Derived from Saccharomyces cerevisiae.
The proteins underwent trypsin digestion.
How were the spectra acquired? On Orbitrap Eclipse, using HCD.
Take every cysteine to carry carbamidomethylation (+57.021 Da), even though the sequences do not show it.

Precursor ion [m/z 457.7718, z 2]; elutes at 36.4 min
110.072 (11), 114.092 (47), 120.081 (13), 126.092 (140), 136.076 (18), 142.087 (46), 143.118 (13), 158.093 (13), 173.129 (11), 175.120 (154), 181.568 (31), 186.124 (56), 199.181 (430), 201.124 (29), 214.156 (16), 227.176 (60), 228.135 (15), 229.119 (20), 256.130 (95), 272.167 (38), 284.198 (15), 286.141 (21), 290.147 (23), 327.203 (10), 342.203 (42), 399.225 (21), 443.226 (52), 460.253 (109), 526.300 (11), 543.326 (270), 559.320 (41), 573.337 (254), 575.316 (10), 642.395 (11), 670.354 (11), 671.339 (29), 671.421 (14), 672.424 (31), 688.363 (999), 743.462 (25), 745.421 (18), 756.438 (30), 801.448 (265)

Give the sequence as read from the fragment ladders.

For the precursor at m/z 457.7718 in charge state 2+, the neutral mass is 913.529 Da.

y ions in order from the C-terminus, measured from water plus a proton (19.018):
y1 175.120: +156.102 = R
y2 290.147: +115.027 = D
y(n) 460.253: +170.106 = a gap, perhaps A + V, or G + L/I
y(n) 573.337: +113.084 = L/I
y(n) 688.363: +115.026 = D
y(n) 801.448: +113.085 = L/I
Last y ion to whole peptide (MH+): 113.09 = L/I

The b-ion series, read from the N-terminus, with a start of 1.007 (one proton):
b2 227.176: +226.169 = tentatively L/I + L/I
b3 342.203: +115.027 = D

Result: LLDL{170.106}DR, incomplete where a mass is shown. L stands for leucine or isoleucine, which have the same mass.

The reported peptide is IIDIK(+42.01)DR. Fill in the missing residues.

- K(+42.01): calculated 170.106, observed 170.106
Calculated mass 913.523 Da; observed 913.529 Da.

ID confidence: 0.99
Explained peaks:
  175.12 y1
  290.15 y2
  460.25 y3
  573.34 y4
  688.36 y5
  801.45 y6
  227.18 b2
  342.20 b3
  158.09 y1-NH3
  443.23 y3-NH3
  670.35 y5-H2O
  671.34 y5-NH3
  199.18 a2
  201.12 internal-ID-CO
  229.12 internal-ID
  284.20 internal-IK(+42.01)
  286.14 internal-K(+42.01)D
  399.23 internal-DIK(+42.01)
  126.09 immonium K(ac)-NH3
  143.12 immonium K(ac)